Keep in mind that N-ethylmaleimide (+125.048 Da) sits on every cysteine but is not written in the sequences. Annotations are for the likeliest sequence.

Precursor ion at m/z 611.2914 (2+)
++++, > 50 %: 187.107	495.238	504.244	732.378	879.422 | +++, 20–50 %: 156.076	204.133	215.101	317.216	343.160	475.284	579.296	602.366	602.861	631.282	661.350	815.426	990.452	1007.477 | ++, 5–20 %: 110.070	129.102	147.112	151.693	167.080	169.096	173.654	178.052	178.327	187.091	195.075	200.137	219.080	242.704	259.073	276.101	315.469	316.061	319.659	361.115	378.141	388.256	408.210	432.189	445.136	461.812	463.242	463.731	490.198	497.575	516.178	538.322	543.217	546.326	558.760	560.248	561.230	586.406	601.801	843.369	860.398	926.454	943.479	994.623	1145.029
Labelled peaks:
y1+: 147.11
y2+: 204.13
y3+: 317.22
y4+: 388.26
y5+: 475.28
y6+: 546.33
y7+: 661.35
y8+: 732.38
y9+: 879.42
y10+: 1007.48
y10++: 504.24
b2+: 215.10
b3+: 343.16
b4+: 490.20
b5+: 561.23
y1-H2O+: 129.10
y9-CH4SO+: 815.43
y10-CH4SO+: 943.48
y10-NH3+: 990.45
y10-H2O++: 495.24
b5-H2O+: 543.22
a2+: 187.11
internal M(+15.99)A: 219.08
internal QM(+15.99): 276.10
First choice: DVQM(+15.99)ADASALGK, probability 99%
Modified residues: oxidation on M4 | Chemical formula: C49H84N14O20S | Calculated monoisotopic mass: 1220.5707 Da | Cleavages seen: 10 of 11 | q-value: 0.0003 | Order taken from the database: D1-V2

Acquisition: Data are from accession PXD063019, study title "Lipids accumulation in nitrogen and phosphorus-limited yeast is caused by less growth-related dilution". Species listed for the study: Yarrowia lipolytica and Rhodotorula toruloides. Digestion was done with trypsin. Peptides were fragmented with HCD.